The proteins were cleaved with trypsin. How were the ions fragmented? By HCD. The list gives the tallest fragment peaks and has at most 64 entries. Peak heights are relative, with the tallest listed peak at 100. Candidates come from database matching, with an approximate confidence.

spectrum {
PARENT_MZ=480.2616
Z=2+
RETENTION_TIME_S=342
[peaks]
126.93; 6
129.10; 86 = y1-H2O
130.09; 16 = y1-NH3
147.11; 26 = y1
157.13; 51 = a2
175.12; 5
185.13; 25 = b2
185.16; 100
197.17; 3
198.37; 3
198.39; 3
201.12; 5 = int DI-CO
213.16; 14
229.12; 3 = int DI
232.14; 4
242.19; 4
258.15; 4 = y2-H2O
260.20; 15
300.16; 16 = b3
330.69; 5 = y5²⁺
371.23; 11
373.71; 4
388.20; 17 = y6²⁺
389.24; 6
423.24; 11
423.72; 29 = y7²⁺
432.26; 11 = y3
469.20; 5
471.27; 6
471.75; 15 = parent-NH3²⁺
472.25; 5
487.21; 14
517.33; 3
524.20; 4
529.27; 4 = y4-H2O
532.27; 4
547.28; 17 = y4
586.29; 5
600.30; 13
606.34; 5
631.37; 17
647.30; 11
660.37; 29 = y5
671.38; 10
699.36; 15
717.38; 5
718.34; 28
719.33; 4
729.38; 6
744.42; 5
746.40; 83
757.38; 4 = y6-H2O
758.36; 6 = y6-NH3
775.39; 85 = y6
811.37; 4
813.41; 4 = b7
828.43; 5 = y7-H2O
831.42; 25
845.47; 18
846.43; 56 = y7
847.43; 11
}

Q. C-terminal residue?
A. Lysine, written K.

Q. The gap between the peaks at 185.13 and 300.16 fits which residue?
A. The gap equals 115.03 and corresponds to aspartate (D), which has a residue mass of 115.03.

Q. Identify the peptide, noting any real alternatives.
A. LADIDREK (high)

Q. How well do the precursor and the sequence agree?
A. Calc. m/z 480.2615, error +0.3 ppm.

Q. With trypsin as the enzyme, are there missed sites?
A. The peptide has 1, after R6.

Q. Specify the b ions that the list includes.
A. b2, b3 and b7.

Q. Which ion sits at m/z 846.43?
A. Peak m/z 846.43 -> y7: the last 7 residues (ADIDREK), charge 1+.